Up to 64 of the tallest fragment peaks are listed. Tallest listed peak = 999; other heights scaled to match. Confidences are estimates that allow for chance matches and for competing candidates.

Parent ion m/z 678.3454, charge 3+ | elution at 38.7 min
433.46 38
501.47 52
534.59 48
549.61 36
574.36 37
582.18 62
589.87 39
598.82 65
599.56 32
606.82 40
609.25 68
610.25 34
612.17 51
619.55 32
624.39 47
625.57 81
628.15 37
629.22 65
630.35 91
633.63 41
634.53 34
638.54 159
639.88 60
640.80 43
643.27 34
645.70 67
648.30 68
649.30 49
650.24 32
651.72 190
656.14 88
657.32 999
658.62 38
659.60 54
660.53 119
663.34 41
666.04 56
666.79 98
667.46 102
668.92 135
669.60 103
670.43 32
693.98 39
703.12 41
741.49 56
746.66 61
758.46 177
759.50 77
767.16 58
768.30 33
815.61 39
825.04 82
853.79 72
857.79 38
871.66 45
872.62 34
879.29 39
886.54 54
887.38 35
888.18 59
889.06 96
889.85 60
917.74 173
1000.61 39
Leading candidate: (+57.02)-AQKDEEKM(+15.99)EIQEIQLK, weak; alternatively AQK(+57.02)DEEKM(+15.99)EIQEIQLK, very weak
Localization is not certain.
Observed mass: 2032.014 Da
Fragment ions (first sequence): 630.35 y5; 871.66 y7; 1000.61 y8; 825.04 y13++; 889.06 y14++; 886.54 b7; 638.54 y10++ or b10++; 758.46 y6 or b6

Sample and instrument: Sampled organism(s): Mus musculus. The protease used was trypsin. For these measurements the instrument was LTQ Orbitrap Elite and fragmentation was done by CID. Fragment m/z values are accurate only to about 0.5.